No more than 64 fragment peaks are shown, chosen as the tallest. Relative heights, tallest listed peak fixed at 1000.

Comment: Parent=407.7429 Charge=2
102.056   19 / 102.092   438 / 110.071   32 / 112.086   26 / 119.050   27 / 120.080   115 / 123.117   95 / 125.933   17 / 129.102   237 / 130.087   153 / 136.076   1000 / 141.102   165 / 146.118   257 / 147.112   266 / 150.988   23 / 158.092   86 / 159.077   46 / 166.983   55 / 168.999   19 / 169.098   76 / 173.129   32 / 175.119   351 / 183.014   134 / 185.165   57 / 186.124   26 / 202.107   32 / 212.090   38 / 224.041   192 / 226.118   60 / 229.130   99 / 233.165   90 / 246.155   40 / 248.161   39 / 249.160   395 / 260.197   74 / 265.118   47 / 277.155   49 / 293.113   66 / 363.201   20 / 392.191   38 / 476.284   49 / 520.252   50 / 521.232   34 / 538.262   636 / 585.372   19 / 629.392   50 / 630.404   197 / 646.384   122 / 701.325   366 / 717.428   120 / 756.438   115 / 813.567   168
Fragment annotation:
y1 +R 175.119
y3 +ST 363.201
y4 +I 476.284
y6 +GI 646.384
y7 +A 717.428
b2 +PA 169.098
b3 +G 226.118
y1-NH3 158.092
a2 141.102
immonium R-NH3 112.086
Ranking:
1. PAGIISTR: 99%
Modified residues: none | Calculated mass: 813.4709 Da | Precursor mass error: +0.5 ppm | Matched intensity: 15% | Protein match: Glycerol uptake operon antiterminator regulatory protein (glpP, P30300) | Position in protein: 80-87

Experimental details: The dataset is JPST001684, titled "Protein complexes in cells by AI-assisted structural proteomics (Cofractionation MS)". Sampled organism(s): Bacillus subtilis subsp. subtilis str. 168. Sample details: strain: 168. Enzyme used for proteolysis: trypsin. Analysis was carried out on Q Exactive.